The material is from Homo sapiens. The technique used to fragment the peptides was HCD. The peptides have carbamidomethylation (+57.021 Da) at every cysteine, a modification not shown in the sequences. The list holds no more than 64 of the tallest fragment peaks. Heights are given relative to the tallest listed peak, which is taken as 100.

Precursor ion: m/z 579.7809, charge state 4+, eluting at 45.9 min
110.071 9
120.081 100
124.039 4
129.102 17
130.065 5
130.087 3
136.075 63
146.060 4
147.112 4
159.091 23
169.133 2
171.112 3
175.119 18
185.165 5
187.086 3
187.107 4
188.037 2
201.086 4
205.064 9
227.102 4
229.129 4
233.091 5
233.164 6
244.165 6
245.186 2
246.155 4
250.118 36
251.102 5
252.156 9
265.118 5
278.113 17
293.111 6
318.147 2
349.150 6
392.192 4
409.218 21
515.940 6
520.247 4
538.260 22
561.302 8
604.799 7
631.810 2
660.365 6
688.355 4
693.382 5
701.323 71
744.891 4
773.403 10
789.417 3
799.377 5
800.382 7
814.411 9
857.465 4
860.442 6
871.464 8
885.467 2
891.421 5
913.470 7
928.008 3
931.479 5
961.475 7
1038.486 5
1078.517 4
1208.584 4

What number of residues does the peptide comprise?
The peptide has 19 residues.

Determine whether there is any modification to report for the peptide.
Affirmative: oxidation on M12.

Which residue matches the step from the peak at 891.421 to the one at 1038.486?
The interval measures 147.065 and matches phenylalanine (F), residue mass 147.068.

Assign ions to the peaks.
175.119 [y1], 246.155 [y2], 409.218 [y3], 538.260 [y4], 701.323 [y5], 814.411 [y6], 961.475 [y7], 278.113 [b2], 349.150 [b3], 891.421 [b8], 1038.486 [b9], 1208.584 [b11], 604.799 [b11++], 229.129 [y2-NH3], 392.192 [y3-NH3], 520.247 [y4-H2O], 250.118 [a2], 171.112 [LG internal], 201.086 [AE internal], 205.064 [GM(ox) internal], 265.118 [YE-CO internal], 293.111 [YE internal], 318.147 [LGM(ox) internal], 120.081 [imm(F)], 136.075 [imm(Y)]

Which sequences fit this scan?
- NYAEAKDVFLGM(ox)FLYEYAR | very high

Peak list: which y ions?
y1, y2, y3, y4, y5, y6 and y7.

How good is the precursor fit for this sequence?
Expected m/z 579.7806; deviation +0.5 ppm.

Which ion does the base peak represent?
m/z 120.081: imm(F), the immonium ion of phenylalanine.